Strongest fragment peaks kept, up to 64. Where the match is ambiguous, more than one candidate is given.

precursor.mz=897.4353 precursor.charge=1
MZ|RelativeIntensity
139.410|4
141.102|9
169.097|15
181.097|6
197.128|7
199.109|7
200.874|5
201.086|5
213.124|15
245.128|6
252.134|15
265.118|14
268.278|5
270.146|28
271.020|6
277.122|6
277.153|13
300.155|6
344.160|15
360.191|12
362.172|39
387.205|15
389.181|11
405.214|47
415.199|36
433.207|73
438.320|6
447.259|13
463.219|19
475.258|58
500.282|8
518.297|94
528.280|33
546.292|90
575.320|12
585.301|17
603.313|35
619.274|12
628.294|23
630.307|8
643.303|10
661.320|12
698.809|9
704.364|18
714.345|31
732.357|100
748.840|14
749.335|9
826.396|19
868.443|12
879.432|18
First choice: APTYLGEF (confident)
Modifications: none | Molecular formula: C43H60N8O13 | Explained intensity: 81% | Bond coverage: 7 of 7 | From protein: Deoxyhypusine synthase (DHPS, P49366) | Position in protein: 144-151 | Neutral mass: 896.428 Da
Fragment matches:
mz,ion
141.102,a2
169.097,b2
181.097,internal PT-H2O
199.109,internal PT
265.118,internal TY
270.146,b3
277.153,internal YL
300.155,internal LGE
344.160,internal PTY-H2O
362.172,internal PTY
405.214,a4
415.199,b4-H2O
433.207,b4
463.219,internal YLGE
475.258,internal PTYL
518.297,a5
528.280,b5-H2O
546.292,b5
575.320,a6
585.301,b6-H2O
603.313,b6
628.294,y5
661.320,internal PTYLGE
704.364,a7
714.345,b7-H2O
732.357,b7
826.396,y7
879.432,prec-H2O

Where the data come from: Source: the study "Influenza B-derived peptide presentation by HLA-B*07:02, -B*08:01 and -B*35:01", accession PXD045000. Material from Homo sapiens was analysed. Sample conditions: strain: C1R.B*07:02; material: B-lymphoblastoid cells; genotype: transfected with HLA-B*07:02; treatment: uninfected; extract: HLA class I peptides immunopurified with W6/32 antibody; fraction: pool 2. Proteolytic digestion was not part of the sample preparation. The instrument in this experiment was Q Exactive.